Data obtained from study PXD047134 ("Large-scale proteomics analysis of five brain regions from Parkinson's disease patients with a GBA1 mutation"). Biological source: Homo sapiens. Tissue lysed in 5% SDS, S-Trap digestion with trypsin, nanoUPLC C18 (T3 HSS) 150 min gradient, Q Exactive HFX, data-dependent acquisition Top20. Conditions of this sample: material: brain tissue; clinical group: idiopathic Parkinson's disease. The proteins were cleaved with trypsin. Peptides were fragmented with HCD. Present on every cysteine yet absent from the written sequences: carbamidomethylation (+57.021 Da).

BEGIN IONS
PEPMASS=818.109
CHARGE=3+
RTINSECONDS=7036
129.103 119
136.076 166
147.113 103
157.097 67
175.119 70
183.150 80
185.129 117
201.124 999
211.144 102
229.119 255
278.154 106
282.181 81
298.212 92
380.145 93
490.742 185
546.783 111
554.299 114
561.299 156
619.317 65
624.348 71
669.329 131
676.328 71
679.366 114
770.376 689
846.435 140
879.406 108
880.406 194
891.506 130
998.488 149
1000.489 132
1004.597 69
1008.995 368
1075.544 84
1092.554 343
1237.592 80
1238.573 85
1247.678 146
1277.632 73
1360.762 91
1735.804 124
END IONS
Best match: RPGPAGELLLQDIPTGSAPAAQHR
ID confidence: very likely
Other possibilities: nothing close
PTMs: none
Theoretical neutral mass: 2451.2983 Da
Matched intensity: 18%
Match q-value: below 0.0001
From protein: Receptor-type tyrosine-protein phosphatase-like N (PTPRN, Q16849)
Protein positions: 133-156
Taxon: Homo sapiens
Residues whose order the peaks leave open: R1-L9, Q11-D12, P14-A18, P19-H23
Peaks accounted for: {"y1+": 175.119, "y6+": 679.366, "y11+": 1092.554, "y11++": 546.783, "b9+": 891.506, "b10+": 1004.597, "b12+": 1247.678, "b12++": 624.348, "b13+": 1360.762}